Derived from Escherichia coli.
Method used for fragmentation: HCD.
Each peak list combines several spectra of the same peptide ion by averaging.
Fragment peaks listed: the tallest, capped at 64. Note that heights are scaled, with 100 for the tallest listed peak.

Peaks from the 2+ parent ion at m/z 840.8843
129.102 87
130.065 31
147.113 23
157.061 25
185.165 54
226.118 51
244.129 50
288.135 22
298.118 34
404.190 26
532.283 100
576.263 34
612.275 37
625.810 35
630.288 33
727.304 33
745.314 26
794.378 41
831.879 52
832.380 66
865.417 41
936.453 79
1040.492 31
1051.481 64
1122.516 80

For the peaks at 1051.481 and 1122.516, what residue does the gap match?
It works out to 71.035, which fits alanine (A) (residue mass 71.037).

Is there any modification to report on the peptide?
The answer is no.

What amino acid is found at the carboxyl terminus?
K, that is, lysine.

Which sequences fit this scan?
EWDKADAAFDNRDK (prob. 99%)

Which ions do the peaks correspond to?
147.113 is y1 +K | 532.283 is y4 +NRD | 794.378 is y6 +FD | 865.417 is y7 +A | 936.453 is y8 +A | 1051.481 is y9 +D | 1122.516 is y10 +A | 625.810 is y11(2+) +K | 630.288 is b5 | 745.314 is b6 +D | 129.102 is y1-H2O | 244.129 is y2-H2O | 298.118 is b2-H2O | 612.275 is b5-H2O | 727.304 is b6-H2O | 288.135 is a2 | 831.879 is prec-H2O(2+) | 832.380 is prec-H2O(2+) M+1

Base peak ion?
For m/z 532.283, the assignment is y4: the last 4 residues (NRDK), charge 1+.

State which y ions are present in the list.
y1, y4, y6, y7, y8, y9, y10 and y11.